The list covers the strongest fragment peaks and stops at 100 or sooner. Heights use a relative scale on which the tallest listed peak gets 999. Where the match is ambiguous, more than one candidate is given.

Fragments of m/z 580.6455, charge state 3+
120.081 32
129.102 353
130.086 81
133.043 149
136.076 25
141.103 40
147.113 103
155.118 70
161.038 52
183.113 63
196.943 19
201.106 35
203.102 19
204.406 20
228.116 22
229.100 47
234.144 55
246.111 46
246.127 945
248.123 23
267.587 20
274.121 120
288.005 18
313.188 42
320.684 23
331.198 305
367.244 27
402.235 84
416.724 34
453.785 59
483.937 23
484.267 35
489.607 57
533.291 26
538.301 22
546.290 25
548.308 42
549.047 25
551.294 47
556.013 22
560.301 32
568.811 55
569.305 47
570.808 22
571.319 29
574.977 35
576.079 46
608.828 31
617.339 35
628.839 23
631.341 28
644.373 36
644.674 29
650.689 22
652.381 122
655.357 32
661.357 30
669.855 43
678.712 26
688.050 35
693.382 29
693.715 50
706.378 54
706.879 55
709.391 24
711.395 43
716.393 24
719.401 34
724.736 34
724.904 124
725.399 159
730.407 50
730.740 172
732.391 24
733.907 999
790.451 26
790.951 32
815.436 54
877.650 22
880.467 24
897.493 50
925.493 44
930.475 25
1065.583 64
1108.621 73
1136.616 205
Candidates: {"C[Carbamidomethyl]LPIRGIDGNGK[Carbamidomethyl]APSK": 0.75, "none of these": 0.25}
Neutral mass: 1738.915 Da
Interpreted peaks: y1 +K at 147.113, y2 +S at 234.144, y3 +P at 331.198, y4 +A at 402.235, y6 +GK[Carbamidomethyl] at 644.373, y8 +GN at 815.436, y12 2+ at 628.839, y14 2+ +PI at 733.907, y14 3+ at 489.607, y15 2+ +L at 790.451, b2 +C[Carbamidomethyl]L at 274.121, b5 2+ +PIR at 320.684, b8 +GID at 925.493, b12 2+ at 669.855, y1-H2O at 129.102, y1-NH3 at 130.086, y3-H2O at 313.188, y14-H2O 2+ at 724.904, y14-NH3 2+ at 725.399, a1 at 133.043, a2 at 246.127, a8 at 897.493, internal-PIR at 367.244, internal-PIRGID at 652.381, y15 2+ iso1 at 790.951

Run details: Proteins were subjected to digestion with trypsin. The fragmentation method was HCD, and the measurements were made on Orbitrap Exploris 480.